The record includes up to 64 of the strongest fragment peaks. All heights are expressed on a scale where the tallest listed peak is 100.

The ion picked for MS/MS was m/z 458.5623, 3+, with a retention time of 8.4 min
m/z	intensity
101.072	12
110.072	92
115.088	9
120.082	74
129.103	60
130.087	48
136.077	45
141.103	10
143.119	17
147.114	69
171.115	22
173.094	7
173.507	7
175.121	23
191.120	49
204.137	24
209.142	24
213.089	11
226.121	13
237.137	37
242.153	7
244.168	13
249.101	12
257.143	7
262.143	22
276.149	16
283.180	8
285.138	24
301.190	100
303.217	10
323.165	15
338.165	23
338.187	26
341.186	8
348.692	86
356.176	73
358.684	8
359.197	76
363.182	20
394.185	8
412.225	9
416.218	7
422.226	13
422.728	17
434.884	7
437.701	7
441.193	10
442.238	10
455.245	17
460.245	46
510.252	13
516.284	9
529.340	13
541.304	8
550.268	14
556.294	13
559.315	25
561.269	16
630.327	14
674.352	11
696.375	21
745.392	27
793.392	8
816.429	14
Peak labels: 147.114: y1; 204.137: y2; 301.190: y3; 516.284: y5; 630.327: y6; 793.392: y7; 434.884: y11³⁺; 129.103: y1-H2O; 130.087: y1-NH3; 283.180: y3-H2O; 412.225: y4-NH3; 141.103: a2; 363.182: internal PQH; 510.252: internal PQHF; 101.072: Q immonium; 110.072: H immonium; 120.082: F immonium; 136.077: Y immonium
Best hit: APQHFYNSQPGK [99%]
Modified residues: none
Theoretical neutral mass: 1372.6524 Da
Precursor mass error: +9.2 ppm
Backbone bonds with an ion: 7 of 11
Observed mass: 1372.665 Da
Order not shown by the fragments: P2-F5, S8-Q9
Looks chimeric with: AFHVTPDK (2+, m/z 457.74): 262.143: y2; 356.176: b3; 359.197: y3; 455.245: b4; 460.245: y4; 556.294: b5; 559.315: y5; 696.375: y6

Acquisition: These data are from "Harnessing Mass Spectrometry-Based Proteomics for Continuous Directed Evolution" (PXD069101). The sample is from Saccharomyces cerevisiae. The sample: method: nano C18 LC, Orbitrap Fusion DDA, label-free. Cleaved with trypsin. The peptide ions were fragmented by HCD.